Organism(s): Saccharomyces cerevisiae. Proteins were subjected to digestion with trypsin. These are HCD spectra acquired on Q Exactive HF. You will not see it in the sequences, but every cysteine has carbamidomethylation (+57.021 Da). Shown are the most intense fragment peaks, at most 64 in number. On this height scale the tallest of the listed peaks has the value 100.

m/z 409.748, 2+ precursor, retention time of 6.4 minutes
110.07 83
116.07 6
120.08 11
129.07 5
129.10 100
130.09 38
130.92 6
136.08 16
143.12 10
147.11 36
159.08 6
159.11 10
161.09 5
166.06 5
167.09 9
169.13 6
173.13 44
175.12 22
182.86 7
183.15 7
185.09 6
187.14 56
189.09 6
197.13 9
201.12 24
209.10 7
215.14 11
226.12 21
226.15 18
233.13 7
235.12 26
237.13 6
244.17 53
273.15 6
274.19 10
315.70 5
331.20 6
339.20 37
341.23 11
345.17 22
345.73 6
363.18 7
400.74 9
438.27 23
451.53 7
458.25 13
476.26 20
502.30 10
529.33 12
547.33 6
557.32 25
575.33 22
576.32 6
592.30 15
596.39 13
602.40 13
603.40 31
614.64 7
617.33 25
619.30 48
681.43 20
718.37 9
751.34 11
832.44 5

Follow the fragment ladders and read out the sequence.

From precursor m/z 409.748 and charge 2+, the neutral mass comes to 817.481 Da.

In the y series, reading runs from the C-terminus and begins at water plus a proton (19.018):
y1 147.11: +128.09 = K
y2 244.17: +97.06 = P
y? 681.43: +437.26 = a stretch of undetermined residues
Step from the last y ion to MH+: 137.06 = H

b-ion series, N-terminus onward, starting at 1.007 (a proton):
b2 235.12: +234.11 = possibly A + Y, or F + S, or H + P (order not shown)
b3 363.18: +128.06 = Q
b4 476.26: +113.08 = L/I
b5 575.33: +99.07 = V
From the last b ion to the whole peptide (MH+ - H2O): 225.15 = possibly K + P (order not shown)

Between the cleavages of b 235.12 and y 681.43, by the precursor mass: 97.05 = P

Matched peptide: HPQIVPK. Calculated mass: 817.481 Da. The mass differences alone cannot distinguish L from I.

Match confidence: very high
Peak assignments: 147.11 y1+ +K | 244.17 y2+ +P | 681.43 y6+ | 235.12 b2+ +HP | 363.18 b3+ +Q | 476.26 b4+ +I | 575.33 b5+ +V | 129.10 y1-H2O+ | 130.09 y1-NH3+ | 226.15 y2-H2O+ | 345.17 b3-H2O+ | 458.25 b4-H2O+ | 557.32 b5-H2O+ | 547.33 a5+ | 400.74 p-H2O++ | 339.20 internal-PQI | 438.27 internal-PQIV | 110.07 H immonium